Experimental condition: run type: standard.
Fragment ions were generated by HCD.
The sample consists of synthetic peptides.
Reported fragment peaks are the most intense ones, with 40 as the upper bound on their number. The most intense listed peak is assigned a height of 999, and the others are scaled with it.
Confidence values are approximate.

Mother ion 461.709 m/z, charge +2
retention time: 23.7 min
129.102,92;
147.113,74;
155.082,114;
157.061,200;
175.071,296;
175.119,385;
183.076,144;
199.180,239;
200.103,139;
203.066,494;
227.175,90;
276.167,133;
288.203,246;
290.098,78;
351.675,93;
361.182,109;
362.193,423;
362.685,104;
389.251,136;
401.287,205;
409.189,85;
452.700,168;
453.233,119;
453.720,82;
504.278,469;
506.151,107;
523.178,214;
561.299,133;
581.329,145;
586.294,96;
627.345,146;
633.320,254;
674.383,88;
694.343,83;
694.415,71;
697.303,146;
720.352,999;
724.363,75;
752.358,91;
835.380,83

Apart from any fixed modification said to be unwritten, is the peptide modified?
No, none.

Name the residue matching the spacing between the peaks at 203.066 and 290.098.
The gap amounts to 87.032; the matching residue is serine (S) at residue mass 87.032.

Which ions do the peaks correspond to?
720.352 -> y6 | 203.066 -> b2 | 504.278 -> y4 | 175.119 -> y1 | 175.071 -> a2 | 633.320 -> y5 | 452.700 -> prec-H2O++ | 389.251 -> y3 | 276.167 -> y2 | 351.675 -> y6-H2O++ | 409.189 -> y7-H2O++ | 835.380 -> y7 | 290.098 -> b3

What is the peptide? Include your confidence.
SDSEDITR (prob. 99%)

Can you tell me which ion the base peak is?
Ion: y6. m/z: 720.352. Corresponds to the last 6 residues (SEDITR), charge 1+.

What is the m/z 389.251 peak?
Peak m/z 389.251 -> y3: the last 3 residues (ITR), charge 1+.